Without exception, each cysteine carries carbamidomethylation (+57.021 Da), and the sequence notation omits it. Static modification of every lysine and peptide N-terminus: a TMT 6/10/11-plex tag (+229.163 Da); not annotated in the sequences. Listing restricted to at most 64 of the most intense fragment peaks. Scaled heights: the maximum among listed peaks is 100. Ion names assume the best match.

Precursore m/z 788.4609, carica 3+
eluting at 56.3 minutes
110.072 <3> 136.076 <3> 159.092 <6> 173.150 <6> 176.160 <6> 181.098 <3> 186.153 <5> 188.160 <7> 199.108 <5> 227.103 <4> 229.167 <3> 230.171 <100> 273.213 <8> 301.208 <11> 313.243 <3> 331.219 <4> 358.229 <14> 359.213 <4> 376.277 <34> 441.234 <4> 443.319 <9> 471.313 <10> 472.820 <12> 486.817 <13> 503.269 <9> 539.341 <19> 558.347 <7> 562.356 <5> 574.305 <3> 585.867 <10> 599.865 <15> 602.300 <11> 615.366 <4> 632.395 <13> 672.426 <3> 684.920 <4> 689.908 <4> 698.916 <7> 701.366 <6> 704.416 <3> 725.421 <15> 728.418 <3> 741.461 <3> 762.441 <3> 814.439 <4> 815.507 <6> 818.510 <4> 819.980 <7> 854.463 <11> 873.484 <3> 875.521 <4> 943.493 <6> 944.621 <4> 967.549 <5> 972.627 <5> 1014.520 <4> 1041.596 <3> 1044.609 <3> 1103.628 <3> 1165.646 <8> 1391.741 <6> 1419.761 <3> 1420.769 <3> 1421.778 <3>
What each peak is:
- 376.277: y1
- 539.341: y2
- 725.421: y3
- 854.463: y4
- 967.549: y5
- 1165.646: y7
- 1391.741: y9
- 301.208: b1
- 358.229: b2
- 471.313: b3
- 558.347: b4
- 615.366: b5
- 972.627: b6
- 486.817: b6²⁺
- 599.865: b8²⁺
- 698.916: b10²⁺
- 819.980: b12²⁺
- 689.908: b10-H2O²⁺
- 273.213: a1
- 443.319: a3
- 181.098: internal-PT-H2O
- 199.108: internal-PT
- 227.103: internal-PE
- 441.234: internal-EPTI
- 136.076: immonium Y
- 159.092: immonium W
- 230.171: cleaved tag
Hits:
- AGISGKPEPTIEWYK: very high
Mods: only the fixed ones | Formula: C102[13C]12H178N21[15N]3O29 | Theoretical neutral mass: 2362.3505 Da | Precursor mass error: +4.4 ppm | Bond coverage: 12 of 14 | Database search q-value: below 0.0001 | Measured neutral mass: 2362.361 Da
Likely also present: ENEVLEAWK, charge 2, m/z 788.44; its peaks: y2 562.356, b3 602.300, b4 701.366, y4 762.441, y5 875.521, b6 943.493, y7 1103.628

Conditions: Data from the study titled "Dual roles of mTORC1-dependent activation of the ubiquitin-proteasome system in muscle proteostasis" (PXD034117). The analysed material came from Mus musculus. The sample: material: skeletal muscle. Cleavage enzyme: trypsin. The mass spectrometer used for acquisition was Q Exactive HF.